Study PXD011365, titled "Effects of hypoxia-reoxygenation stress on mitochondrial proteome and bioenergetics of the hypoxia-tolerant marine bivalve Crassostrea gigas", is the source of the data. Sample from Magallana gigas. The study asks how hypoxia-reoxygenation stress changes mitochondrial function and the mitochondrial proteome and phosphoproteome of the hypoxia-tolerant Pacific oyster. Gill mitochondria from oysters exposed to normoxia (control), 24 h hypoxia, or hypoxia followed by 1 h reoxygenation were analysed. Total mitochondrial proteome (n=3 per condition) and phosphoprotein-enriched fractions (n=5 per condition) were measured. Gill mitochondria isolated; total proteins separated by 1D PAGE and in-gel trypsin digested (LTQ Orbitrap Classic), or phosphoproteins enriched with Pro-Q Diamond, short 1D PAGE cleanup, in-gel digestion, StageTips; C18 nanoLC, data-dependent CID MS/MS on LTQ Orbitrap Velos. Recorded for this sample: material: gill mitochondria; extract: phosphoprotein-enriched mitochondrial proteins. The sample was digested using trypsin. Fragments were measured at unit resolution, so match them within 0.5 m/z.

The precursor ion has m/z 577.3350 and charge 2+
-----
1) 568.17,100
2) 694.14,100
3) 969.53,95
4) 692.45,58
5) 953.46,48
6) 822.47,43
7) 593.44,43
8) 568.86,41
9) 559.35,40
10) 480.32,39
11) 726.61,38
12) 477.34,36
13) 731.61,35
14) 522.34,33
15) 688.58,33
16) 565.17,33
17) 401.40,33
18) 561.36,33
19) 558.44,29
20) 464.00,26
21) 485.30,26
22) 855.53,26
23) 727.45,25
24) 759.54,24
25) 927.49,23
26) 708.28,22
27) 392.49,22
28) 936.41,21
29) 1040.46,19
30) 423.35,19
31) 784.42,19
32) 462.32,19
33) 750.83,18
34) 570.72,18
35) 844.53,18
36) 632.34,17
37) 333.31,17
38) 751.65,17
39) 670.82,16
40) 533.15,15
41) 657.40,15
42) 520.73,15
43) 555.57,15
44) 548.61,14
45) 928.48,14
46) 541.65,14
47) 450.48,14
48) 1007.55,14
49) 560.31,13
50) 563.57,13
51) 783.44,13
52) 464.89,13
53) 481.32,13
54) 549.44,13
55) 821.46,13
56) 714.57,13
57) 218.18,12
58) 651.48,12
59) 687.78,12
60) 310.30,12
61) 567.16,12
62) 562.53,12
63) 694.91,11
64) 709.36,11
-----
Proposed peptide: AINYVAVIYK
Match confidence: weak
Other possibilities: AINYVAVLYK (weak)
The sequence fits with Ile and with Leu.
Measured neutral mass: 1152.655 Da
Peak labels for the first candidate:
310.30  y2
423.35  y3
462.32  b4
485.30  y8(2+)
522.34  y4
561.36  b5
562.53  b5 isotope
568.17  precursor-H2O(2+)
593.44  y5
632.34  b6
692.45  y6
844.53  b8
855.53  y7
969.53  y8
1007.55  b9